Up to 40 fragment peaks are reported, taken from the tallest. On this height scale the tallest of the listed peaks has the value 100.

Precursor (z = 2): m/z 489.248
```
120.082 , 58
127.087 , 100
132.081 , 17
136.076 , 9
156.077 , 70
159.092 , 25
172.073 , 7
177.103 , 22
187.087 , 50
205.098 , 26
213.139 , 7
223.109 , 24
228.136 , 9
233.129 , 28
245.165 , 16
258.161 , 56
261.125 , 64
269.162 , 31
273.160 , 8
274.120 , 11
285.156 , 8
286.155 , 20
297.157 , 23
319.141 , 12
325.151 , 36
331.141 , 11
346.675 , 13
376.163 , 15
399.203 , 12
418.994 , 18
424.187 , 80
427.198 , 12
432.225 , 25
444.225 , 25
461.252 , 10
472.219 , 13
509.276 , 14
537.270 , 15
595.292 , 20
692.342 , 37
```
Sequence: VWPYYLH, probability 99%
Mods: none; Chemical formula: C51H64N10O10; Theoretical neutral mass: 976.4807 Da; Explained intensity: 38%; From protein: 2,3-bisphosphoglycerate-dependent phosphoglycerate mutase (gpmA, Q576R3); Species: Brucella abortus; Termini: one end was not made by the enzyme; Stretches of unproven order: V1-W2
Peak assignments:
| m/z | ion |
|---|---|
| 136.076 | imm(Y) |
| 156.077 | y1 |
| 159.092 | imm(W) |
| 258.161 | a2 |
| 269.162 | y2 |
| 286.155 | b2 |
| 346.675 | y5++ |
| 424.187 | internal PYY |
| 432.225 | y3 |
| 537.270 | internal PYYL |
| 595.292 | y4 |
| 692.342 | y5 |

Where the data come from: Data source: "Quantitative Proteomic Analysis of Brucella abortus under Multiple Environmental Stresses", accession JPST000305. The origin of the sample is Brucella abortus. Sample details: strain: 104-M; material: cells. Digestion enzyme: trypsin. Mass spectrometer: Q Exactive.